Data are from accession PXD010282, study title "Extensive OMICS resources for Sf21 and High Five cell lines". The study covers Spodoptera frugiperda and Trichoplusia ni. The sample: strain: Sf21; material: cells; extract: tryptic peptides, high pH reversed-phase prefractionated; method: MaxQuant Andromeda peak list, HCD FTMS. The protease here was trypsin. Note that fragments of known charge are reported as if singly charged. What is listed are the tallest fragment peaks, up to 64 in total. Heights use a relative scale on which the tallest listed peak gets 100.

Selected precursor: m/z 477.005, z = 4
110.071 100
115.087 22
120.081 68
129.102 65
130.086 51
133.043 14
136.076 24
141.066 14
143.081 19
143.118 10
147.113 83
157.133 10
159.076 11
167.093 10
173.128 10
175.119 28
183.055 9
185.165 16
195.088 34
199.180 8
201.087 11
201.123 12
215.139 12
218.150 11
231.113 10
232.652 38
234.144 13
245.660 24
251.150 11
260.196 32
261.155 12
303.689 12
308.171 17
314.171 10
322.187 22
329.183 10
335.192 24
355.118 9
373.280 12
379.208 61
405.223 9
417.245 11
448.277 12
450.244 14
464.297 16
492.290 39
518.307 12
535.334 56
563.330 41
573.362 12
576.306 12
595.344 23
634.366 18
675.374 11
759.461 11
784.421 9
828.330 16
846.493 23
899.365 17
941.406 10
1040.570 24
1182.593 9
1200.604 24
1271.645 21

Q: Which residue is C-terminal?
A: Lysine (K).

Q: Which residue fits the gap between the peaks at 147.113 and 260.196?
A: Difference 113.083, in line with leucine or isoleucine (L/I) (residue mass 113.084).

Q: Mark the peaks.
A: 147.113 [y1 +K], 260.196 [y2 +I], 373.280 [y3 +L], 573.362 [y5 +AE], 759.461 [y7 +SV], 846.493 [y8 +S], 1040.570 [y10 +GH], 1200.604 [y11 +C(+57.02)], 1271.645 [y12 +A], 322.187 [b3 +AIH], 379.208 [b4 +G], 492.290 [b5 +I], 563.330 [b6 +A], 634.366 [b7 +A], 129.102 [y1-18], 130.086 [y1-17], 1182.593 [y11-18], 157.133 [a2], 464.297 [a5], 535.334 [a6], 115.087 [int. AA-28], 143.081 [int. AA], 167.093 [int. HG-28], 195.088 [int. HG], 201.087 [int. AE], 251.150 [int. IH], 308.171 [int. IHG], 314.171 [int. AEL], 355.118 [int. C(+57.02)GH], 110.071 [H immonium], 133.043 [C(cam) immonium]

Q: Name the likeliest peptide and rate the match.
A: {"AIHGIAAAC(+57.02)GHSSVAELIK": 0.99}

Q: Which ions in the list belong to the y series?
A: y1, y2, y3, y5, y7, y8, y10, y11 and y12.

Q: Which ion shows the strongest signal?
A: Ion H immonium is the peak at m/z 110.071: the immonium ion of histidine.

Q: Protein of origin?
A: TELO2-interacting protein 1 homolog isoform X1 (LOC118269859, A0A9R0ED42, Spodoptera frugiperda), residues 681 to 699; it is shared, with other genes numbering 1.